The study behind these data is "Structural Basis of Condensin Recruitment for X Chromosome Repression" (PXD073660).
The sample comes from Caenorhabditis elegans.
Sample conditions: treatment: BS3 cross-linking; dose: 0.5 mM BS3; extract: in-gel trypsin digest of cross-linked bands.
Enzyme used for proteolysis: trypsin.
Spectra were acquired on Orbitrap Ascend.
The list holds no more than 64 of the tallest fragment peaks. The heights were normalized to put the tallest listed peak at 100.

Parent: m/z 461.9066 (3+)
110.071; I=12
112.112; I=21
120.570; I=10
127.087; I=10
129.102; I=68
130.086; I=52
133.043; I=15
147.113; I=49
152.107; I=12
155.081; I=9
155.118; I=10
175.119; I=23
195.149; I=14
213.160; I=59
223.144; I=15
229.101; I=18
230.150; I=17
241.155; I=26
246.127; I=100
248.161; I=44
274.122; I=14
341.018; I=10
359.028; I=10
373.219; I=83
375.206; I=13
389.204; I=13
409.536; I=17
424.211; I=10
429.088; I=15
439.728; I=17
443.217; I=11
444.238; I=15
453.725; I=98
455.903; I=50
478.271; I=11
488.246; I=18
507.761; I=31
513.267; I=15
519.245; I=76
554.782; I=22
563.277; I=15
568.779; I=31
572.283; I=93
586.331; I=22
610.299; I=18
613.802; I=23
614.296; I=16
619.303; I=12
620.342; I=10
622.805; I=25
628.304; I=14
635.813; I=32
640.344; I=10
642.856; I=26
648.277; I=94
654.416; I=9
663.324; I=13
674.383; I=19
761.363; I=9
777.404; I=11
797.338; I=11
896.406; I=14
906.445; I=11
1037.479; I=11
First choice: [+26.0157]-LTENRHEMVTK 0.90
Modifications: an acetaldehyde adduct on the N-terminus | Calculated monoisotopic mass: 1382.6976 Da | Mass error: +0.2 ppm | Explained intensity: 55% | Bonds covered: 9 of 10 | Protein: Condensin complex subunit capg-1 (capg-1, G5EFJ4) | Protein positions: 910-920 | Species: Caenorhabditis elegans | Stretches of unproven order: N4-R5
Labelled peaks: 147.11: y1, 248.16: y2, 478.27: y4, 507.76: y8++, 572.28: y9++, 622.81: y10++, 241.16: b2, 640.34: b5, 777.40: b6, 389.20: b6++, 906.45: b7, 453.73: b7++, 1037.48: b8, 519.25: b8++, 568.78: b9++, 619.30: b10++, 129.10: y1-H2O, 130.09: y1-NH3, 230.15: y2-H2O, 563.28: y9-H2O++, 613.80: y10-H2O++, 614.30: y10-NH3++, 223.14: b2-H2O, 610.30: b10-H2O++, 112.11: a1, 213.16: a2, 455.90: parent-H2O+++, 110.07: immonium H